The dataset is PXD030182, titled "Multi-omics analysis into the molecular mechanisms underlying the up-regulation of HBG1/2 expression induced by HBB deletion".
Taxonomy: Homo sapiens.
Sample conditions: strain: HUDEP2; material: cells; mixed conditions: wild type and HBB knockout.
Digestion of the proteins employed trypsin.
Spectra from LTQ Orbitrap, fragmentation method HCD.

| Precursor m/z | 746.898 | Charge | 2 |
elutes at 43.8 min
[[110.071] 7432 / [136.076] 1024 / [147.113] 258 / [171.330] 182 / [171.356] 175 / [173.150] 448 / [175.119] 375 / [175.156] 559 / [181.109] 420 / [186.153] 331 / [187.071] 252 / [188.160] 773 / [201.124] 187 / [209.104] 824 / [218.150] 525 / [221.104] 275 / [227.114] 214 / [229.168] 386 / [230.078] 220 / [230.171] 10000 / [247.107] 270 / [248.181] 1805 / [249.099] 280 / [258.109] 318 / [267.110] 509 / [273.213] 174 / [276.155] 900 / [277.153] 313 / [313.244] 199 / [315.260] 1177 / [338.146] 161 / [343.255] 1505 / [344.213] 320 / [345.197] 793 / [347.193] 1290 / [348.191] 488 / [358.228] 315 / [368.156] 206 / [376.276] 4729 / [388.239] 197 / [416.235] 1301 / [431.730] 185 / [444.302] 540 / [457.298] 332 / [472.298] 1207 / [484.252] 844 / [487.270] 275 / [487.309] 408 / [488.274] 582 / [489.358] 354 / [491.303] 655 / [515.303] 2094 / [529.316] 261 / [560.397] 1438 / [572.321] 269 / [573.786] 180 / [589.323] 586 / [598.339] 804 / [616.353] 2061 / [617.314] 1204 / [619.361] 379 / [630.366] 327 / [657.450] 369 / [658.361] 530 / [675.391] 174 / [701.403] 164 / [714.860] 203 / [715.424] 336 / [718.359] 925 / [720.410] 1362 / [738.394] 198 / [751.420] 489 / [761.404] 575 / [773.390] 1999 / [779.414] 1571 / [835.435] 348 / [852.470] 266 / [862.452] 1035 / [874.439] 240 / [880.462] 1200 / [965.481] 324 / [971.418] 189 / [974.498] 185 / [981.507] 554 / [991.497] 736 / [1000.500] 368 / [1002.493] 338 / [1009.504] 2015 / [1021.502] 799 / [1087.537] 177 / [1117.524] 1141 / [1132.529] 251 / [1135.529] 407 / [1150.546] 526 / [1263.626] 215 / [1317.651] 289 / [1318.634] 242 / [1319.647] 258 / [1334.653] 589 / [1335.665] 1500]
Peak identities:
mz,ion
376.276,y(1)
491.303,y(2)
619.361,y(3)
720.410,y(4)
835.435,y(5)
1021.502,y(7)
1150.546,y(8)
343.255,b(1)
472.298,b(2)
529.316,b(3)
658.361,b(4)
773.390,b(5)
874.439,b(6)
1002.493,b(7)
1117.524,b(8)
1132.529,y(8)-H2O
315.260,a(1)
444.302,a(2)
630.366,a(4)
974.498,a(7)
230.171,whole tag
Proposed peptides:
* (+229.16)-LEGEN(+0.98)TQDK(+229.16) 99%
Modified residues: a TMT 6/10/11-plex tag on the N-terminus, deamidation on N5 and a TMT 6/10/11-plex tag on K9; Formula: C57[13C]8H107N13[15N]2O24; Theoretical neutral mass: 1491.7822 Da; Source protein: Staphylococcal nuclease domain-containing protein 1 (SND1, Q7KZF4); Protein positions: 378-386; Neutral mass: 1491.781 Da